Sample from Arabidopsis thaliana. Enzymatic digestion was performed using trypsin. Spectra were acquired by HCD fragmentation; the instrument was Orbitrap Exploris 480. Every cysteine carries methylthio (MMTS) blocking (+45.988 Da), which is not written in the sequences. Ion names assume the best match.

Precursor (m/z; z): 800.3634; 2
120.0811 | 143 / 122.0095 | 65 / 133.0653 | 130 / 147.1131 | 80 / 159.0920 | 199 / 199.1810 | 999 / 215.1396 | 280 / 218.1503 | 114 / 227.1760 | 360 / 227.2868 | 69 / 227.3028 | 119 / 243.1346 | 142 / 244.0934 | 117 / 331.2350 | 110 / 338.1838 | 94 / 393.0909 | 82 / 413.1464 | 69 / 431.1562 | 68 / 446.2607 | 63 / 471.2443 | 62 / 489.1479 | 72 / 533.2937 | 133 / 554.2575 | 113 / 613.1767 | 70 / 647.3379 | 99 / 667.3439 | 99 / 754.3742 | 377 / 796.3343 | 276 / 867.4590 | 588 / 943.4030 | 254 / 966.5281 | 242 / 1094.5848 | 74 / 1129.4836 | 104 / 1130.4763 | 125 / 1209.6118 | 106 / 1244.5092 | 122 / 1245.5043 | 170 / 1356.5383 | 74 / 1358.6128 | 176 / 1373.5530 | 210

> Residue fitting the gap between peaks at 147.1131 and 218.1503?
Gap of 71.0372 observed, consistent with residue mass 71.0371 for alanine (A).

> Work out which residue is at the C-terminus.
It is lysine (K).

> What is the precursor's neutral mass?
1598.712 Da, calculated as (m/z − 1.00728) × 2.

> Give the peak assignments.
199.18,a2
227.18,b2
215.14,internal-IQ(deam)-CO
796.33,y7
943.40,y8
1373.55,y11
159.09,Imm-W
1245.50,y10+i
120.08,Imm-F
243.13,internal-IQ(deam)
533.29,y5
1244.51,y10
218.15,y2
331.24,y3
1129.48,y9
647.34,y6
147.11,y1
1356.54,y11-NH3
431.16,internal-Q(deam)DW
446.26,y4
471.24,b4

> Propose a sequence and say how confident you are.
LIQ(deam)DWFCNSDIAK [98%]

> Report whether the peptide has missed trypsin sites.
Missed cleavages: none.

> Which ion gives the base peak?
At m/z 199.1810: a2, corresponding to the first 2 residues (LI), charge 1+, minus CO.

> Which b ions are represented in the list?
b2 and b4.